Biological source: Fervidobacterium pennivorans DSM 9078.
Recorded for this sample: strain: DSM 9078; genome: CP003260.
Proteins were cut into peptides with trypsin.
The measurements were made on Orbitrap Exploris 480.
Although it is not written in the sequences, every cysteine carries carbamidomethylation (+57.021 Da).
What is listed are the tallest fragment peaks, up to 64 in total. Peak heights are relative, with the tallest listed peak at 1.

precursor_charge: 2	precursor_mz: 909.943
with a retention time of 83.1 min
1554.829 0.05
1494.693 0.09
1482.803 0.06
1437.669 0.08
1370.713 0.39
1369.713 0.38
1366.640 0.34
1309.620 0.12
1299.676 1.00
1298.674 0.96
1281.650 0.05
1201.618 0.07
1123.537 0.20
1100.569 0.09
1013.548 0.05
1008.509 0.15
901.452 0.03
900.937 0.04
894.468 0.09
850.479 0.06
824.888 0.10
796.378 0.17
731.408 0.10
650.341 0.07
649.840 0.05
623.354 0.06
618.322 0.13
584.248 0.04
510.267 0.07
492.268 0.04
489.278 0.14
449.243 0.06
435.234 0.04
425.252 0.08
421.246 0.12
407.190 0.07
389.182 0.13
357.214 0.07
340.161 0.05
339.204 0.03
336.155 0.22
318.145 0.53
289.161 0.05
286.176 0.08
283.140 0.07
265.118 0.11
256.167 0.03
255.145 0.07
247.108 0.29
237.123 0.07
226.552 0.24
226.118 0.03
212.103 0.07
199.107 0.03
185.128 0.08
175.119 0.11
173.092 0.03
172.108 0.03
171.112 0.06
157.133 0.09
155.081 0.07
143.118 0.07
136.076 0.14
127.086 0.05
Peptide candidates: {"GIGPGAGWDNYIESINR": 0.99}
Modified residues: none
Backbone bonds with an ion: 14 of 16
Taxon: Fervidobacterium pennivorans
Cleavage: one end was not made by the enzyme
Residues whose order the peaks leave open: G1-I2, S14-I15
Explained peaks:
1366.640 → y11
1123.537 → y9
796.378 → y14++
1008.509 → y8
136.076 → imm(Y)
489.278 → y4
618.322 → y5
1309.620 → y10
175.119 → y1
731.408 → y6
824.888 → y15++
1494.693 → y13
894.468 → y7
1437.669 → y12
283.140 → int. GPGA
143.118 → a2
212.103 → int. GPG
510.267 → b7
171.112 → b2
289.161 → y2
435.234 → b6-H2O
900.937 → precursor-H2O++
584.248 → int. PGAGWD
226.118 → int. PGA